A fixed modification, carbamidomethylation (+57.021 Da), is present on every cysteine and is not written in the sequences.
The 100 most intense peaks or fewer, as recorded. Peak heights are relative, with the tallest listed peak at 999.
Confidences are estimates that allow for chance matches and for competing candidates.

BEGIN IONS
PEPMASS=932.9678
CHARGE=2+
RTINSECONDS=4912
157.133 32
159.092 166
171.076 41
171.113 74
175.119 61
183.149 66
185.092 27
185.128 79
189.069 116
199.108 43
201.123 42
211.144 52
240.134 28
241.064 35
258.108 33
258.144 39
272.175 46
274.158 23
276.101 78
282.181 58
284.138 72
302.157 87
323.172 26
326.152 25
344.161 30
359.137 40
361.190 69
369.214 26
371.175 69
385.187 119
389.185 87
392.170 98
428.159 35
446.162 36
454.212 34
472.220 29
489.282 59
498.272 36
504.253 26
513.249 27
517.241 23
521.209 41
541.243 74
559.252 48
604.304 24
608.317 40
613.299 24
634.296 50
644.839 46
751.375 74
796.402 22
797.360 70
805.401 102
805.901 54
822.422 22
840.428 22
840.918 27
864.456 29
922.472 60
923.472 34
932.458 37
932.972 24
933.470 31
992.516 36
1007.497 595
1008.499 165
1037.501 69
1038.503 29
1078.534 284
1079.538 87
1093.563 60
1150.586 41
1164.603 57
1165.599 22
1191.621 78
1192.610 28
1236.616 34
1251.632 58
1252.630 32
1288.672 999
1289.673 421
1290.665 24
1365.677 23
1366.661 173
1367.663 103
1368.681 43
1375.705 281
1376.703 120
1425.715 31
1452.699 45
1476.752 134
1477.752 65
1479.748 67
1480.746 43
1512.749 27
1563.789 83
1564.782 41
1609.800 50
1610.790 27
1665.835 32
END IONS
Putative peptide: MGLSTSPIAPIYLEGCR
Match probability: 99%
Other possibilities: none found
PTMs: only the fixed ones
Mass error: -0.7 ppm
Share of listed intensity explained: 64%
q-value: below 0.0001
Organism: Myxococcus xanthus
Neutral mass: 1863.921 Da
Residues the ladder does not order: M1-G2, P10-I11, G15-C16
Peak annotations: 157.133 [int. IA-CO]; 171.113 [int. GL]; 175.119 [y1]; 183.149 [int. PI-CO]; 185.092 [int. SP]; 185.128 [int. IA]; 189.069 [b2]; 201.123 [int. LS]; 211.144 [int. PI]; 240.134 [int. GLS-H2O]; 258.144 [int. GLS]; 274.158 [a3]; 282.181 [int. PIA]; 302.157 [b3]; 361.190 [a4]; 369.214 [int. SPIA]; 371.175 [b4-H2O]; 389.185 [b4]; 392.170 [y3]; 472.220 [b5-H2O]; 504.253 [y8²⁺]; 521.209 [y4]; 559.252 [b6-H2O]; 634.296 [y5]; 644.839 [y11²⁺]; 797.360 [y6]; 840.428 [b9-H2O]; 932.972 [parent²⁺]; 933.470 [parent²⁺ 13C]; 1007.497 [y8]; 1008.499 [y8 13C]; 1078.534 [y9]; 1079.538 [y9 13C]; 1191.621 [y10]; 1288.672 [y11]; 1289.673 [y11 13C]; 1375.705 [y12]; 1376.703 [y12 13C]; 1476.752 [y13]; 1477.752 [y13 13C]; 1563.789 [y14]; 1564.782 [y14 13C]

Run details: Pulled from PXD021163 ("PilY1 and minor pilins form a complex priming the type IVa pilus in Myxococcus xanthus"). organism=Myxococcus xanthus DK 1622. Sample conditions: strain: DK1622 derivative. The peptides result from digestion with trypsin. Instrument for these spectra: Q Exactive.